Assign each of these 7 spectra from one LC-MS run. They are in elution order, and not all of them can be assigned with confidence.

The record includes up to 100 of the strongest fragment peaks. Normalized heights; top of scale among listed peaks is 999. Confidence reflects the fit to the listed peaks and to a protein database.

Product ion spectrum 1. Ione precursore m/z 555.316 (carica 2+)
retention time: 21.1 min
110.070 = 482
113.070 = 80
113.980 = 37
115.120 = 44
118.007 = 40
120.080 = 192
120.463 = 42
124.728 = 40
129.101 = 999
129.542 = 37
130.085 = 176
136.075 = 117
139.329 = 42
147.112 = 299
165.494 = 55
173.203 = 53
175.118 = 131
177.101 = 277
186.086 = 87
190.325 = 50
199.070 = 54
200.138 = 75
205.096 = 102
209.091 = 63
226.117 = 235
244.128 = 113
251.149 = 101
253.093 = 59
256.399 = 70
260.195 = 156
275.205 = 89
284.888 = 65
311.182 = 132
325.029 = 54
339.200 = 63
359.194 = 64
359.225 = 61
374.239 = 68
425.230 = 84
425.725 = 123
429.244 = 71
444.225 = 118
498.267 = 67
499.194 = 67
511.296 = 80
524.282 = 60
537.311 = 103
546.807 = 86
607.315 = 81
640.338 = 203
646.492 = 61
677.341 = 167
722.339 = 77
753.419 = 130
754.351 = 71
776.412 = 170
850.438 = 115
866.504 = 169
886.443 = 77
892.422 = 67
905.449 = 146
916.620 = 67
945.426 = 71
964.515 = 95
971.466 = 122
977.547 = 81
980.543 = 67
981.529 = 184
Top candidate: KN[+0.9840]LIEHNLK (confidence 0.99)
Explained intensity: 46%
Bonds covered: 8 of 8
From protein: NUMOD4 domain protein (Fjoh_4675, A5FAU1)
Position in protein: 131-139
Order not fixed by the main ion series: none
Identified fragments: 147.11 y1, 260.20 y2, 374.24 y3, 511.30 y4, 640.34 y5, 753.42 y6, 866.50 y7, 981.53 y8, 244.13 b2, 850.44 b7, 425.73 b7++, 129.10 y1-H2O, 130.09 y1-NH3, 226.12 b2-H2O, 339.20 b3-H2O, 546.81 precursor-NH3++, 110.07 imm(H)

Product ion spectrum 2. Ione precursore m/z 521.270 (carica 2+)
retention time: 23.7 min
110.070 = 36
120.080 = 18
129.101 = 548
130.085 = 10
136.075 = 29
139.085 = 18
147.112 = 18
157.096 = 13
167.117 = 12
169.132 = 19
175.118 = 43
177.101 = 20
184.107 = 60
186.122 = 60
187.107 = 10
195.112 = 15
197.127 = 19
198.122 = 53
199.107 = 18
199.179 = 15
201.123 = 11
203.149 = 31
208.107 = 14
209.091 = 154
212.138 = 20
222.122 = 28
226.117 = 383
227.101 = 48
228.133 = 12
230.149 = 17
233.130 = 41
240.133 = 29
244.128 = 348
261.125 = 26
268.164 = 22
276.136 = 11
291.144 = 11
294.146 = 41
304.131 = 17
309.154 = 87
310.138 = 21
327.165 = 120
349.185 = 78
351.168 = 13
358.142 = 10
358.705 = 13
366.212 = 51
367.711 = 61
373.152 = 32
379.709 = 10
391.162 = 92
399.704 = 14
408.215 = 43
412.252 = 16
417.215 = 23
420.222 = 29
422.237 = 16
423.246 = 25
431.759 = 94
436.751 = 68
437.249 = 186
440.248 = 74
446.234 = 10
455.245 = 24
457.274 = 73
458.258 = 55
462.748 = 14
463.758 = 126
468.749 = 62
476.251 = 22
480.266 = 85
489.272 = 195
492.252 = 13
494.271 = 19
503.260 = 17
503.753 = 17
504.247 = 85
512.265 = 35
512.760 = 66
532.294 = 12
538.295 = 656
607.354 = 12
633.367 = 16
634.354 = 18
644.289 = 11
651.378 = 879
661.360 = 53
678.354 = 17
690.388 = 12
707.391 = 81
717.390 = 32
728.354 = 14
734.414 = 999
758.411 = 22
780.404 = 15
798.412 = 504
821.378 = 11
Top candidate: DKM[+15.9949]ITAYR[+28.0313] (confidence 0.90)
Explained intensity: 70%
Bonds covered: 7 of 7
From protein: Pyruvate dehydrogenase E1 component subunit alpha (pdhA, A5FJN8)
Position in protein: 61-68
Order not fixed by the main ion series: none
Identified fragments: 203.15 y1, 366.21 y2, 437.25 y3, 538.30 y4, 651.38 y5, 798.41 y6, 463.76 y7++, 244.13 b2, 391.16 b3, 504.25 b4, 186.12 y1-NH3, 349.19 y2-NH3, 420.22 y3-NH3, 633.37 y5-H2O, 634.35 y5-NH3, 734.41 y6-CH4SO, 780.40 y6-H2O, 431.76 y7-CH4SO++, 455.25 y7-NH3++, 226.12 b2-H2O, 227.10 b2-NH3, 327.17 b3-CH4SO, 373.15 b3-H2O, 440.25 b4-CH4SO, 294.15 b5-H2O++, 821.38 b7-H2O, 476.25 a4, 489.27 precursor-CH4SO++, 512.27 precursor-H2O++, 512.76 precursor-NH3++, 233.13 internal M[+15.9949]I-CO, 261.13 internal M[+15.9949]I, 276.14 internal KM[+15.9949], 136.08 imm(Y)

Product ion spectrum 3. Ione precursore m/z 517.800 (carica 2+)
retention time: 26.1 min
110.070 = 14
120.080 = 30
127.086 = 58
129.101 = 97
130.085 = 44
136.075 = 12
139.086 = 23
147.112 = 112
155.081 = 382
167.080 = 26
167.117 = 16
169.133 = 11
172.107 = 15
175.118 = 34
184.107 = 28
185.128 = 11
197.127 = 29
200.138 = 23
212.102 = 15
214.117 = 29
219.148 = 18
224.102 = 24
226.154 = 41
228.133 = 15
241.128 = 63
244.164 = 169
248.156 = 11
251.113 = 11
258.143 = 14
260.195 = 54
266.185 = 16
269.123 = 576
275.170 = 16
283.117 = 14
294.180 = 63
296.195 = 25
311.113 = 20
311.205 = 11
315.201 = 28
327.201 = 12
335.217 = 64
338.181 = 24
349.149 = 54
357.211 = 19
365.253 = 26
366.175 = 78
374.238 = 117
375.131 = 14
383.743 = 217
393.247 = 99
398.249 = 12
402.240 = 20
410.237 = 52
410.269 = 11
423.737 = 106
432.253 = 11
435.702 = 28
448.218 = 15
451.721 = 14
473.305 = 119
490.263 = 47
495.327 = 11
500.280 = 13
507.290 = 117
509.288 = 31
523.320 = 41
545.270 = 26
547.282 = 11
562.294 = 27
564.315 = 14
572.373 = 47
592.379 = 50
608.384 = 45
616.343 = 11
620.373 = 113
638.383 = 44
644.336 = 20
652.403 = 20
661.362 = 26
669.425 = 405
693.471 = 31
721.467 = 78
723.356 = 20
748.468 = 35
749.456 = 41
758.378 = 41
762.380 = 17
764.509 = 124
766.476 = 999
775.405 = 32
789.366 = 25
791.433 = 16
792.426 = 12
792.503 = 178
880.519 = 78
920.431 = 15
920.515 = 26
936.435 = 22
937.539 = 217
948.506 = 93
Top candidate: PGNPPVVNIK (confidence 0.99)
Explained intensity: 74%
Bonds covered: 9 of 9
From protein: Peptidase subfamily M16B-like protein (Fjoh_1543, A5FJP3)
Position in protein: 27-36
Order not fixed by the main ion series: none
Identified fragments: 147.11 y1, 260.20 y2, 374.24 y3, 473.31 y4, 572.37 y5, 669.43 y6, 335.22 y6++, 766.48 y7, 383.74 y7++, 880.52 y8, 937.54 y9, 155.08 b2, 269.12 b3, 366.18 b4, 562.29 b6, 661.36 b7, 775.41 b8, 129.10 y1-H2O, 130.09 y1-NH3, 357.21 y3-NH3, 652.40 y6-NH3, 749.46 y7-NH3, 432.25 y8-NH3++, 920.52 y9-NH3, 251.11 b3-H2O, 349.15 b4-NH3, 545.27 b6-NH3, 644.34 b7-NH3, 758.38 b8-NH3, 127.09 a2, 241.13 a3, 338.18 a4, 509.29 precursor-NH3++, 169.13 internal PV-CO, 184.11 internal NP-CO, 197.13 internal PV, 200.14 internal NI-CO, 212.10 internal NP, 214.12 internal VN, 228.13 internal NI, 294.18 internal PPV, 296.20 internal PVV, 327.20 internal VNI, 393.25 internal PPVV, 410.24 internal PVVN, 507.29 internal PPVVN, 523.32 internal PVVNI, 620.37 internal PPVVNI

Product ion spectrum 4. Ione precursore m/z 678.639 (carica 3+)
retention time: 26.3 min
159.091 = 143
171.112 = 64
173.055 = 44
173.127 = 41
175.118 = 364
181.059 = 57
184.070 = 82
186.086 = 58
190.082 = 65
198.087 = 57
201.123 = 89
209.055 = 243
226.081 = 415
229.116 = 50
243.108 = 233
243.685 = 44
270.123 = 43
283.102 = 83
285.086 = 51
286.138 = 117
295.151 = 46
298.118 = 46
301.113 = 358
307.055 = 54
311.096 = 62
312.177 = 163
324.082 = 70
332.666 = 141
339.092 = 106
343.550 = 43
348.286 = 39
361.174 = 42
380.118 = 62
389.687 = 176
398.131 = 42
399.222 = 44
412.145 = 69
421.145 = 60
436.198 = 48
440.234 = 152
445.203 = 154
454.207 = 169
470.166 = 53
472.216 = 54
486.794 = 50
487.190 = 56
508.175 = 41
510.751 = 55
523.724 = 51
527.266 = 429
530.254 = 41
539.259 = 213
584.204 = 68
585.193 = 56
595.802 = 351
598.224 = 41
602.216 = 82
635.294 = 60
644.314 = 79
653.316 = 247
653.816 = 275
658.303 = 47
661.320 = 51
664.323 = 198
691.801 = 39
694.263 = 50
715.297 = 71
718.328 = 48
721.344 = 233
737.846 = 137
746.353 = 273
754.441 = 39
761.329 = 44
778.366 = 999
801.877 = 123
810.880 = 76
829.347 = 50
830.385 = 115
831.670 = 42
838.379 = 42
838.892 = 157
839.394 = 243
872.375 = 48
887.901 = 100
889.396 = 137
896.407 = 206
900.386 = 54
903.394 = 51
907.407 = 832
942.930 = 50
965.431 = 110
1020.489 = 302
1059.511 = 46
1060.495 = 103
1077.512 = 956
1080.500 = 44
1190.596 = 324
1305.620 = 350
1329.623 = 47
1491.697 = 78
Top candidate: NQN[+0.9840]GQWDLGLEGGHSQHR (confidence 0.98)
Explained intensity: 79%
Bonds covered: 15 of 17
From protein: L-aspartate oxidase (Fjoh_4056, A5FCK2)
Position in protein: 106-123
Order not fixed by the main ion series: N1-Q2, G4-Q5
Identified fragments: 175.12 y1, 312.18 y2, 440.23 y3, 527.27 y4, 664.32 y5, 332.67 y5++, 721.34 y6, 361.17 y6++, 778.37 y7, 389.69 y7++, 907.41 y8, 454.21 y8++, 1020.49 y9, 510.75 y9++, 1077.51 y10, 539.26 y10++, 1190.60 y11, 595.80 y11++, 1305.62 y12, 653.32 y12++, 1491.70 y13, 746.35 y13++, 838.89 y15++, 896.41 y16++, 243.11 b2, 295.15 y2-NH3, 889.40 y8-H2O, 445.20 y8-H2O++, 1059.51 y10-H2O, 1060.50 y10-NH3, 530.25 y10-H2O++, 644.31 y12-H2O++, 737.85 y13-NH3++, 801.88 y14-NH3++, 830.39 y15-NH3++, 887.90 y16-NH3++, 226.08 b2-NH3, 398.13 b4-NH3, 171.11 internal LG, 173.06 internal N[+0.9840]G, 186.09 internal GQ, 201.12 internal DL-CO, 229.12 internal DL, 286.14 internal DLG, 301.11 internal QN[+0.9840]G, 399.22 internal DLGL, 472.22 internal WDLG, 487.19 internal N[+0.9840]GQW, 159.09 imm(W), 653.82 y12++ isotope, 839.39 y15++ isotope

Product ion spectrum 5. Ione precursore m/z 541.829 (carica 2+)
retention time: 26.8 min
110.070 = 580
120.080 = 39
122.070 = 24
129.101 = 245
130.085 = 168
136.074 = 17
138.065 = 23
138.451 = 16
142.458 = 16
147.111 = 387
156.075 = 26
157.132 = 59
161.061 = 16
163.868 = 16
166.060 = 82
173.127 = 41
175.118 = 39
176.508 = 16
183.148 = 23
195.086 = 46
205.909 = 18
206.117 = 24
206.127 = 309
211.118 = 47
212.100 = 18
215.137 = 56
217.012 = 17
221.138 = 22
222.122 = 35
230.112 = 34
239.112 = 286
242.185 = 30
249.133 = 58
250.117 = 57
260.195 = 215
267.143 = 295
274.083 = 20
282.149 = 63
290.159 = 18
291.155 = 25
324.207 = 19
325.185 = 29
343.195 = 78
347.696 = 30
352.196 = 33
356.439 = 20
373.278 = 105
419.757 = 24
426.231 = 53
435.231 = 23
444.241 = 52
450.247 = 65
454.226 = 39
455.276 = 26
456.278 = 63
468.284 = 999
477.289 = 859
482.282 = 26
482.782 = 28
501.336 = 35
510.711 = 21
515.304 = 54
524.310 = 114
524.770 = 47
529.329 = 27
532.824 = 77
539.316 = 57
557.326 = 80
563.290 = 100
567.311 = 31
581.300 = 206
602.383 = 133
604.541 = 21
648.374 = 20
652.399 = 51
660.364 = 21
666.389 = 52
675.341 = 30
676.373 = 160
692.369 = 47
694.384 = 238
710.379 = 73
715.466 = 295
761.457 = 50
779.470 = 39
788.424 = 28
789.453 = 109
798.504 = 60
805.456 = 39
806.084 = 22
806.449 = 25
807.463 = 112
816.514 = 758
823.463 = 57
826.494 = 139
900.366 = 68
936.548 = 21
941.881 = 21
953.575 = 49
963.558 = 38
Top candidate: none found

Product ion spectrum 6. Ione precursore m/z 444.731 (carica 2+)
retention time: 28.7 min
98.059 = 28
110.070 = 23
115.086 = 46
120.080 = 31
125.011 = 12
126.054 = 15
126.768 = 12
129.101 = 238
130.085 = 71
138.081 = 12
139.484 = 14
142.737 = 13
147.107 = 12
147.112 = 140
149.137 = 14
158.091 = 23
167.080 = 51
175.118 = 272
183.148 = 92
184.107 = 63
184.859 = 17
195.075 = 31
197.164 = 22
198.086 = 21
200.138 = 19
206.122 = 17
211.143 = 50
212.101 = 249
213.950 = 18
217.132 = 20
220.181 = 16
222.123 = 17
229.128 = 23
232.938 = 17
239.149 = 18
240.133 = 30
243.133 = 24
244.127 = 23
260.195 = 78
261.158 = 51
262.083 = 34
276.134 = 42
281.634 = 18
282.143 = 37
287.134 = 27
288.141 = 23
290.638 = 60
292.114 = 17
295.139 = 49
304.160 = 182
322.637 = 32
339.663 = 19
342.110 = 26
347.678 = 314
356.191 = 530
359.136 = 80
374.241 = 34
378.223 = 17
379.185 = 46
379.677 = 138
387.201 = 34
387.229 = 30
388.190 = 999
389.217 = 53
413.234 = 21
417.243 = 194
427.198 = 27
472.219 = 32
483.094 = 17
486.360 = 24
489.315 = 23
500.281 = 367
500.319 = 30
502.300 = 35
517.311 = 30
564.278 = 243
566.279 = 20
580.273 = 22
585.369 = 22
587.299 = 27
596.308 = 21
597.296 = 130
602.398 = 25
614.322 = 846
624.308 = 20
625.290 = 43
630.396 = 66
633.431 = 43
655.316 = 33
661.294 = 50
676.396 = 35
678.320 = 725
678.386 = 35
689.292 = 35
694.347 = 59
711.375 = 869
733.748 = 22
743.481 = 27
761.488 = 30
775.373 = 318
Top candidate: IPNM[+15.9949]IER (confidence 0.99)
Explained intensity: 65%
Bonds covered: 6 of 6
From protein: Short-chain dehydrogenase/reductase SDR (Fjoh_5037, A5F9T3)
Position in protein: 126-132
Order not fixed by the main ion series: none
Identified fragments: 175.12 y1, 304.16 y2, 417.24 y3, 564.28 y4, 678.32 y5, 339.66 y5++, 775.37 y6, 388.19 y6++, 211.14 b2, 472.22 b4, 158.09 y1-NH3, 287.13 y2-NH3, 500.28 y4-CH4SO, 614.32 y5-CH4SO, 661.29 y5-NH3, 711.38 y6-CH4SO, 356.19 y6-CH4SO++, 379.19 y6-H2O++, 379.68 y6-NH3++, 183.15 a2, 359.14 internal PNM[+15.9949]

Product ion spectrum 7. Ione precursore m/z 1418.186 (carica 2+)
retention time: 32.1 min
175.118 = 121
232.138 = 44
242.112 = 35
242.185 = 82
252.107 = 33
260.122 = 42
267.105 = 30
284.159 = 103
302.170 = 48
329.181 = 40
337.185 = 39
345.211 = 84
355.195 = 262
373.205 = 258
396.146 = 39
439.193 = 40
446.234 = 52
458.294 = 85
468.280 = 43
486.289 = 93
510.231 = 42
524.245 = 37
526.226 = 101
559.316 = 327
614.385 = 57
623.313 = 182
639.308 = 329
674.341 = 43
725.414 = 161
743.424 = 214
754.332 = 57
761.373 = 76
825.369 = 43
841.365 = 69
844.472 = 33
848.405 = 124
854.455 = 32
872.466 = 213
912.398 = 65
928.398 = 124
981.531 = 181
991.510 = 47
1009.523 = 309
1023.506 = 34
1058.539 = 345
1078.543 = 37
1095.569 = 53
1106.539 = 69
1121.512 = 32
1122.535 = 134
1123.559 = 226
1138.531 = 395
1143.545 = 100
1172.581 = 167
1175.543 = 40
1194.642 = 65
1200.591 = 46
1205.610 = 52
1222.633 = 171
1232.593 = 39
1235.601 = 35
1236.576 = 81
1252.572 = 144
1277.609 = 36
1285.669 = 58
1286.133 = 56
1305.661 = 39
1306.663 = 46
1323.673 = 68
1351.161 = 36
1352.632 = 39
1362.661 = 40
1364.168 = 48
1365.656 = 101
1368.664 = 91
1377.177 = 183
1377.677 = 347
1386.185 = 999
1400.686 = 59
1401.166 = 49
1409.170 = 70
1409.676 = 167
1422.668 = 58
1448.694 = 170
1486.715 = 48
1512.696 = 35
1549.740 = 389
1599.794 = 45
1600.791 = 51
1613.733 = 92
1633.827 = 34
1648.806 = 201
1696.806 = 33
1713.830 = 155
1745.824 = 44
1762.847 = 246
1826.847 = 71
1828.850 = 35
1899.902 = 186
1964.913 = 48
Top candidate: LSTALKEEHNVTM[+15.9949]LNPLSSDLSTM[+31.9898]R (confidence 0.85)
Explained intensity: 68%
Bonds covered: 20 of 24
From protein: Phenylalanine--tRNA ligase beta subunit (pheT, A5FFM8)
Position in protein: 537-561
Order not fixed by the main ion series: L1-T3, P16-L17, T23-M24
Identified fragments: 175.12 y1, 439.19 y3, 526.23 y4, 639.31 y5, 754.33 y6, 841.37 y7, 928.40 y8, 1138.53 y10, 1252.57 y11, 1365.66 y12, 1512.70 y13, 1613.73 y14, 1826.85 y16, 1175.54 y20++, 302.17 b3, 373.21 b4, 486.29 b5, 614.39 b6, 743.42 b7, 872.47 b8, 1009.52 b9, 1123.56 b10, 1222.63 b11, 1323.67 b12, 1121.51 y10-NH3, 1448.69 y13-CH4SO, 1549.74 y14-CH4SO, 1648.81 y15-CH4SO, 1762.85 y16-CH4SO, 1899.90 y17-CH4SO, 1143.55 y20-CH4SO++, 1352.63 y24-H2O++, 284.16 b3-H2O, 355.20 b4-H2O, 468.28 b5-H2O, 725.41 b7-H2O, 854.46 b8-H2O, 991.51 b9-H2O, 1106.54 b10-NH3, 1205.61 b11-NH3, 1305.66 b12-H2O, 1306.66 b12-NH3, 345.21 a4, 458.29 a5, 844.47 a8, 981.53 a9, 1095.57 a10, 1194.64 a11, 1386.19 precursor-CH4SO++, 1409.17 precursor-H2O++, 1409.68 precursor-NH3++, 242.11 internal STA-H2O, 242.19 internal LK, 252.11 internal HN, 260.12 internal STA, 267.11 internal EH, 396.15 internal EEH, 524.25 internal KEEH

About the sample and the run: The sample comes from Flavobacterium johnsoniae UW101. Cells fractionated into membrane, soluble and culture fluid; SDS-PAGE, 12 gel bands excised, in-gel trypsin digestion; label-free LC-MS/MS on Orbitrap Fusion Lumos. Sample details: strain: UW101; material: soluble fraction; extract: SDS-PAGE gel bands, trypsin digest. Protease: trypsin. Mass spectrometer used: Orbitrap Fusion Lumos.